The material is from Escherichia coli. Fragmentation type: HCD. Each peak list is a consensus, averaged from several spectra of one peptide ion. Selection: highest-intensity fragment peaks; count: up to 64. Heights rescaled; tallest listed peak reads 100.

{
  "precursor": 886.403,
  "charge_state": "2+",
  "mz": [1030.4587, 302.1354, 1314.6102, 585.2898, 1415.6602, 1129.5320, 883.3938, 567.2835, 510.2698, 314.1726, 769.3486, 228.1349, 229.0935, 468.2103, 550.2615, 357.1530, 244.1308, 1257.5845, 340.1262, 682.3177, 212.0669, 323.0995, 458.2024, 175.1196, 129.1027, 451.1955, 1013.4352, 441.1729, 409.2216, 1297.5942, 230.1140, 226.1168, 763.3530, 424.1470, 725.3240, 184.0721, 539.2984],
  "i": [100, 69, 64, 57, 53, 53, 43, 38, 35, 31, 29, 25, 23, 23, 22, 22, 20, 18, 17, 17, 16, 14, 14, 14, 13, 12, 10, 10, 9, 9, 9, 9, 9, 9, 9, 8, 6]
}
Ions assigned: 1030.4587: y9, 1314.6102: y12, 1415.6602: y13, 1129.5320: y10, 883.3938: y8, 510.2698: y4, 769.3486: y7, 228.1349: internal QV, 229.0935: b2, 357.1530: b3, 1257.5845: y11, 340.1262: b3-NH3, 682.3177: y6, 212.0669: b2-NH3, 458.2024: b4, 175.1196: y1, 1013.4352: y9-NH3, 441.1729: b4-NH3, 409.2216: y3, 1297.5942: y12-NH3, 230.1140: internal QT, 763.3530: y14-H2O++, 725.3240: b7-NH3
Proposed peptide: NNQTGQVFNSGDTSFR 99%
Chemical formula: C73H110N24O28; Backbone bonds with an ion: 12 of 15; Residues whose order the peaks leave open: G11-D12, S14-F15